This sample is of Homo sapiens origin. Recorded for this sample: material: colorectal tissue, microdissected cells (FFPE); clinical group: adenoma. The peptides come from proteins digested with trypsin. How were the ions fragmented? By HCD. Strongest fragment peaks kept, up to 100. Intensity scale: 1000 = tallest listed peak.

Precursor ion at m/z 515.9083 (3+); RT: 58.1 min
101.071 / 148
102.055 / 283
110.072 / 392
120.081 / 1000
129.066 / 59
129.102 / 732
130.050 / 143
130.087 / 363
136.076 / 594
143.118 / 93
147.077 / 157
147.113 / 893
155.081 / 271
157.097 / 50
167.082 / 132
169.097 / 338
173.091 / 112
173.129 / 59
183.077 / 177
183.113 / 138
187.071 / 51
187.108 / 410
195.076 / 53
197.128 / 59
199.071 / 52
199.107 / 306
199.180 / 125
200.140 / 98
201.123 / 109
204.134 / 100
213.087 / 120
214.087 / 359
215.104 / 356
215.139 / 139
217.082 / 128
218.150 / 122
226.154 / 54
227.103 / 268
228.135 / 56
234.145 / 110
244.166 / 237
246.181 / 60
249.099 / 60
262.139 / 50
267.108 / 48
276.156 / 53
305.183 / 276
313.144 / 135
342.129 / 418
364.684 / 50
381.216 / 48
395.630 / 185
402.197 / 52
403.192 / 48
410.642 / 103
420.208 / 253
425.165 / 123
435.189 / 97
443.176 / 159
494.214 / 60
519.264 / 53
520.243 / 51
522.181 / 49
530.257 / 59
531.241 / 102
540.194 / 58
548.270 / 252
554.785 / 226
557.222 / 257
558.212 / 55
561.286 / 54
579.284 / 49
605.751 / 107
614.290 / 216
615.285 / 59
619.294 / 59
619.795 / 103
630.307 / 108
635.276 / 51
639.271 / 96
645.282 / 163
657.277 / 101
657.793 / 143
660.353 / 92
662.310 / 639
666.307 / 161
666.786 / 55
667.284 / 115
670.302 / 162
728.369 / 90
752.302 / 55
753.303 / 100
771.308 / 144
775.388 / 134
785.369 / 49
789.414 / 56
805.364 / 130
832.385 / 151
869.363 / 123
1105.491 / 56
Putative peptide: VDPEDTNLNQDSAK
Match confidence: confident, 99%
PTMs: none; Chemical formula: C62H100N18O28; Error: +4.9 ppm; Backbone bonds with an ion: 10 of 13; Protein match: DnaJ homolog subfamily C member 21 (DNAJC21, Q5F1R6); Location: 412-425; Neutral mass: 1544.703 Da
Ion assignments: 101.071 [immonium Q]; 102.055 [immonium E]; 129.102 [y1-H2O+]; 130.087 [y1-NH3+]; 147.113 [y1+]; 187.108 [a2+]; 200.140 [y2-H2O+]; 201.123 [y2-NH3+]; 215.104 [b2+]; 218.150 [y2+]; 305.183 [y3+]; 342.129 [internal-DPE]; 402.197 [y4-H2O+]; 420.208 [y4+]; 443.176 [internal-PEDT]; 530.257 [y5-H2O+]; 531.241 [y5-NH3+]; 548.270 [y5+]; 557.222 [internal-PEDTN]; 639.271 [b6-H2O+]; 645.282 [y6-NH3+]; 657.277 [b6+]; 657.793 [y12-NH3++]; 662.310 [y6+]; 666.307 [y12++]; 670.302 [internal-PEDTNL]; 753.303 [b7-H2O+]; 771.308 [b7+]; 775.388 [y7+]; 1105.491 [y10+]